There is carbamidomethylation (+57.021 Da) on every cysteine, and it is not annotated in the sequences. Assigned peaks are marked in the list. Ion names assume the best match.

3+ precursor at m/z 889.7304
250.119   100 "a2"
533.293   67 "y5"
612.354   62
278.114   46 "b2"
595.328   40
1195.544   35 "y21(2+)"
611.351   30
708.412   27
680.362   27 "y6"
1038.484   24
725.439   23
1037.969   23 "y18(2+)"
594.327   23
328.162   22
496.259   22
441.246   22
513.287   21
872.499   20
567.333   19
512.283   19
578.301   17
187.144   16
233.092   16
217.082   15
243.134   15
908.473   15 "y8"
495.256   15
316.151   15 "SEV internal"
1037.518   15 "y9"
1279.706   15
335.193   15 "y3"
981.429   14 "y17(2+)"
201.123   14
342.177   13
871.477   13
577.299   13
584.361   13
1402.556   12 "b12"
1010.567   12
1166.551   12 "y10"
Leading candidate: NYSEVIEVDESDVEEDIFPTTSK with a sodium ion in place of a proton (+21.982 Da); the site is not settled
P(correct): 0.40
Observed mass: 2666.169 Da

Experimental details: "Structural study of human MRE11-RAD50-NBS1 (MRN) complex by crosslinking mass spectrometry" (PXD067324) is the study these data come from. Sample species: Homo sapiens. Recorded for this sample: material: purified recombinant MRN complex with ATM and DNA; strain: Expi293F (expression host); treatment: BS3 crosslinking with 80 bp dsDNA, ATP and ATM; extract: in-gel trypsin digest. Protease used: trypsin. Instrument | Orbitrap Exploris 480. Fragment m/z values are singly charged equivalents where a charge could be assigned, and as recorded otherwise.